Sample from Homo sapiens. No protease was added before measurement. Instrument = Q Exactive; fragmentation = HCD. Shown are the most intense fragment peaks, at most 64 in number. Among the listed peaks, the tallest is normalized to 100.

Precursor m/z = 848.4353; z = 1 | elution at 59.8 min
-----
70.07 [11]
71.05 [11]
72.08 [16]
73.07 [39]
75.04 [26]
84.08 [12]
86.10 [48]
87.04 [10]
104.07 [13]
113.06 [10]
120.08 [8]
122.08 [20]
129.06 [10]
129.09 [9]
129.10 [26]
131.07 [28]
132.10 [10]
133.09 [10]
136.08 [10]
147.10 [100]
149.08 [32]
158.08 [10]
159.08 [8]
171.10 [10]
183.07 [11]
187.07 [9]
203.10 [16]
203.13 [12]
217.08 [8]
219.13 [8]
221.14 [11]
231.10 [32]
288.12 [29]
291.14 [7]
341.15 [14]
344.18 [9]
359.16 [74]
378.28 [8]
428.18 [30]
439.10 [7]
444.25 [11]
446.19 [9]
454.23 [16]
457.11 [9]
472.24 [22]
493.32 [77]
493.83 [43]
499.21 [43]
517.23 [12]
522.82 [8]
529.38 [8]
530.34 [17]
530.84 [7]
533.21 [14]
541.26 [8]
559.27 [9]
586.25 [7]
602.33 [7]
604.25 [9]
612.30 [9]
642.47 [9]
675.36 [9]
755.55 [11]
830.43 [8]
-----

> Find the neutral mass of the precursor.
847.428 Da, where the mass equals 1 times (m/z − 1.00728).

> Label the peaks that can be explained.
132.10 [y1 +L]; 219.13 [y2 +S]; 217.08 [b2 +SE]; 288.12 [b3 +A]; 359.16 [b4 +A]; 472.24 [b5 +I]; 559.27 [b6 +S]; 341.15 [b4-H2O]; 454.23 [b5-H2O]; 541.26 [b6-H2O]; 612.30 [b7-H2O]; 444.25 [a5]; 830.43 [p-H2O]; 86.10 [imm. L/I]

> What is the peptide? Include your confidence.
SEAAISASL [high]

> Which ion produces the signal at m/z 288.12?
m/z: 288.12 | Ion: b3 | Description: the first 3 residues (SEA), charge 1+

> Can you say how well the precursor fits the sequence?
By calculation the m/z is 848.4360, which means an error of -0.8 ppm.

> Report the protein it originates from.
Fatty acid CoA ligase Acsl3 (ACSL3, O95573), residues 663 to 671.

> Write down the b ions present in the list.
b2, b3, b4, b5 and b6.